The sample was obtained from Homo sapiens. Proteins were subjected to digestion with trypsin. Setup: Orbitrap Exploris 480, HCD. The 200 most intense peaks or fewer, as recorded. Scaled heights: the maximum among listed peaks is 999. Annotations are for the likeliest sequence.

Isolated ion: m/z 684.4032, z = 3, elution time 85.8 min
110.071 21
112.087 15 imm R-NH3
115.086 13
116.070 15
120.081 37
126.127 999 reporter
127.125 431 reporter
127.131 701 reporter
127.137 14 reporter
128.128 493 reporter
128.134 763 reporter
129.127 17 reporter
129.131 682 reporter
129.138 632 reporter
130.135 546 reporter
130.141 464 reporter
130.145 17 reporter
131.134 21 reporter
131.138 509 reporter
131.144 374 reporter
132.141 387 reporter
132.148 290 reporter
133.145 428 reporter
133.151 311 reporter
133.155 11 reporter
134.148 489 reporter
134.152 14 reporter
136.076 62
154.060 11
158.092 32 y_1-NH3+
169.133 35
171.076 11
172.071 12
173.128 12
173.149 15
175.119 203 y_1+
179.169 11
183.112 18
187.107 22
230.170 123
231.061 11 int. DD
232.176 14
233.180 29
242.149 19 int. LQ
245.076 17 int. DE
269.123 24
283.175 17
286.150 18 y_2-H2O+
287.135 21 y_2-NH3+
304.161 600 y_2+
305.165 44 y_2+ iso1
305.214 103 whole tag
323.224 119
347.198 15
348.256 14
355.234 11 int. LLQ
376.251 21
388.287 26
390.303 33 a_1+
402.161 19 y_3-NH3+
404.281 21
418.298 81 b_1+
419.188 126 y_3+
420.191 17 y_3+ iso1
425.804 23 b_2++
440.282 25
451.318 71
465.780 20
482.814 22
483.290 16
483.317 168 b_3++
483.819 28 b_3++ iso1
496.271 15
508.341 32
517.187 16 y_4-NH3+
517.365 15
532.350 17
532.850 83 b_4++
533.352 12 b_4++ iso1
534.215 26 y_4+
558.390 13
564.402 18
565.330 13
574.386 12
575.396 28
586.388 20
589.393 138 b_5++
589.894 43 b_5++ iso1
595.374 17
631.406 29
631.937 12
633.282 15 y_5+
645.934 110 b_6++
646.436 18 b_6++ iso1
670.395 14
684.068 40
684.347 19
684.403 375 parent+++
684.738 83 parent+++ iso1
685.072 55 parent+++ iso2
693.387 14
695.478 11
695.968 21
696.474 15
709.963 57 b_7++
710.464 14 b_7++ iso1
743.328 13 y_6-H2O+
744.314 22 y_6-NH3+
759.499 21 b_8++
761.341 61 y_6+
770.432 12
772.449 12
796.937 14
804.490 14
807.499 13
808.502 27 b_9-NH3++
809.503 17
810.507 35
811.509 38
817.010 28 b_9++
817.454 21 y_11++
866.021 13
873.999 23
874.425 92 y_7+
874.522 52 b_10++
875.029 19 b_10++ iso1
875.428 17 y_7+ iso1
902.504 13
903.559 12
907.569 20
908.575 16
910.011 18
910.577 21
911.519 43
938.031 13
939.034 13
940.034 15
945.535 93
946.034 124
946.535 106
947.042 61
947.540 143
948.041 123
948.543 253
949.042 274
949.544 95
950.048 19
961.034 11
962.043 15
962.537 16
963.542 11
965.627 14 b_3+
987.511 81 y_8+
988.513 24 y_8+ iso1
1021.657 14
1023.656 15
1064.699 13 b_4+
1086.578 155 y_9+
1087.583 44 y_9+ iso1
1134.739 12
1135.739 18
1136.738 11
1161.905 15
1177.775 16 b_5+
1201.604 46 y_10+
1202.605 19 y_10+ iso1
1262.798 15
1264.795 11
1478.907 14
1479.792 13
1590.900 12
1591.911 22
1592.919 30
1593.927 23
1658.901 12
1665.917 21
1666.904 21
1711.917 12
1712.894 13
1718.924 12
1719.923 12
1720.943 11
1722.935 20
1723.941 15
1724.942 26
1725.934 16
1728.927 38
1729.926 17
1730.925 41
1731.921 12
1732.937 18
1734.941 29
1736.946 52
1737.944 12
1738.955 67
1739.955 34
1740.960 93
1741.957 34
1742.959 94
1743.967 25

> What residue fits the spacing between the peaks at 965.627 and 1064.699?
Gap of 99.072 observed, consistent with residue mass 99.068 for valine (V).

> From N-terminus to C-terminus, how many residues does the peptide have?
It contains 12 residues.

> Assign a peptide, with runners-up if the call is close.
[TMTpro]-LK[TMTpro]DVLLQVDDER
Reliability: 99%
Could also be: none in contention

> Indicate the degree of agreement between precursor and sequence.
Error -2.0 ppm vs. calculated m/z 684.4046.

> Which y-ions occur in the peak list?
y1, y2, y3, y4, y5, y6, y7, y8, y9, y10 and y11.

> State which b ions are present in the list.
b1, b2, b3, b4, b5, b6, b7, b8, b9 and b10.